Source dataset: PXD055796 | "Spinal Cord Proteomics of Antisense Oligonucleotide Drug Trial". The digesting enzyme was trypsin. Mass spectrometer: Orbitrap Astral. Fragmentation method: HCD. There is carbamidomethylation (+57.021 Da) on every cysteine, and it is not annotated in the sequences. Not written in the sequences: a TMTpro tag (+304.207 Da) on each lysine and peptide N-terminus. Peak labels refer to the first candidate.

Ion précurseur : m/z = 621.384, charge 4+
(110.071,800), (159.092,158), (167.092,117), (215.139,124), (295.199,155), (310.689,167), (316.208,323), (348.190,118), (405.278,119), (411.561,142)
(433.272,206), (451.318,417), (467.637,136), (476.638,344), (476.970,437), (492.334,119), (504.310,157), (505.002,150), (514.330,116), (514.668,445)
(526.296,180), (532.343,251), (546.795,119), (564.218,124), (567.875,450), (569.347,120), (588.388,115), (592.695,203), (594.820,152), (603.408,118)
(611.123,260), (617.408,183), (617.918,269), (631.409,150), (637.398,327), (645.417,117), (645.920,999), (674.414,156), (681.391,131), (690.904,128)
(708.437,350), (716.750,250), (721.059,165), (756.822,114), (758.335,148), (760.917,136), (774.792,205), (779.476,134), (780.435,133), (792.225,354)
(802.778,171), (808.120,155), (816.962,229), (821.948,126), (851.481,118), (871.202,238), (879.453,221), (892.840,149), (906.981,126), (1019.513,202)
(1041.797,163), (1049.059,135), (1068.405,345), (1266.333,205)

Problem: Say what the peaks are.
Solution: 451.318 = y1, 637.398 = y2, 708.437 = y3, 779.476 = y4, 433.272 = b2, 532.343 = b3, 631.409 = b4, 567.875 = b6^2, 617.408 = b7^2, 645.920 = b8^2, 476.638 = b9^3, 514.330 = b10^3, 310.689 = y2-17^2, 405.278 = a2, 348.190 = int(LYA), 110.071 = H immonium, 159.092 = W immonium, 476.970 = b9^3 M+1

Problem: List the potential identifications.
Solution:
1. GAVVAKVGHLYAAWK: confident, 99%

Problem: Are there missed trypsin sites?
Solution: 1; cleavage was missed after K6.